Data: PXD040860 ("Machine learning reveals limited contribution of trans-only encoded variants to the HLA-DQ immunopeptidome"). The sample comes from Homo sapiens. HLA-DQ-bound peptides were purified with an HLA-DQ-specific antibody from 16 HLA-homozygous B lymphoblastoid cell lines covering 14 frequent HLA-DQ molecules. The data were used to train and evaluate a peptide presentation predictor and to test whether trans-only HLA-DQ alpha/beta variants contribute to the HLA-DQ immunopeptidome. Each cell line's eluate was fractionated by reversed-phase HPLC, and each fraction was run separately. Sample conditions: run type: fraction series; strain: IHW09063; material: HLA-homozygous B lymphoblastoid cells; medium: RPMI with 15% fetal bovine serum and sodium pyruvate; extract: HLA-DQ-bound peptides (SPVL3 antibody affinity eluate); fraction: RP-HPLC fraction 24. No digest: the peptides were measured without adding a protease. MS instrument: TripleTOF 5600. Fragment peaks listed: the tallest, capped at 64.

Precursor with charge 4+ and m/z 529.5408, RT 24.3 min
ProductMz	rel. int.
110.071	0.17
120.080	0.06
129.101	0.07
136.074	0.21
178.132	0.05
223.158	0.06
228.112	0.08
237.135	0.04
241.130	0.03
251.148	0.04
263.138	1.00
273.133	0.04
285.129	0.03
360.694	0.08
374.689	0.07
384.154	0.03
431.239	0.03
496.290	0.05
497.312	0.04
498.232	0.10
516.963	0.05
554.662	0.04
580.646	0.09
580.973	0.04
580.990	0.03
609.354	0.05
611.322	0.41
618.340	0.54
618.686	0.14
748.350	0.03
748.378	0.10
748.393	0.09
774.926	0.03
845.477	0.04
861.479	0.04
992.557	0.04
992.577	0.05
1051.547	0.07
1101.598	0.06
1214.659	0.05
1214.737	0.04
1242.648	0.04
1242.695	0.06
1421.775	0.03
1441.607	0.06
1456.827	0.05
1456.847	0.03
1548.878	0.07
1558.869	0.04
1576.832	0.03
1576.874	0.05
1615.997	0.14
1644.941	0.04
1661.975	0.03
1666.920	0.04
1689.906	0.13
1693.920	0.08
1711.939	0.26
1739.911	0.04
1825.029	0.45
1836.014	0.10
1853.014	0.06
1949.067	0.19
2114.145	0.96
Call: LPREDHLFRKFHYLPF (0.90)
Elemental formula: C103H147N27O22
Precursor mass error: +6.0 ppm
Intensity explained: 57%
Backbone bonds with an ion: 7 of 15
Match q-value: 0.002
Protein: HLA class II histocompatibility antigen, DR alpha chain (HLA-DRA, P01903)
Position in protein: 163-178
Taxon: Homo sapiens
Observed mass: 2114.134 Da
Residues whose order the peaks leave open: L1-E4, F8-H12, P15-F16
What each peak is: [(110.071, "immonium H"), (120.080, "immonium F"), (136.074, "immonium Y"), (223.158, "internal-HL-CO"), (251.148, "internal-HL"), (263.138, "y2"), (374.689, "b6^2"), (431.239, "b7^2"), (496.290, "b4"), (498.232, "internal-PRED"), (580.646, "b13^3"), (580.973, "b13^3+i"), (580.990, "b13^3+i"), (611.322, "b5"), (618.340, "b14^3"), (748.378, "b6"), (861.479, "b7"), (992.557, "y15-H2O^2"), (1421.775, "b11-H2O"), (1548.878, "a12"), (1558.869, "b12-H2O"), (1576.832, "b12"), (1711.939, "a13"), (1739.911, "b13"), (1825.029, "a14"), (1836.014, "b14-NH3"), (1853.014, "b14")]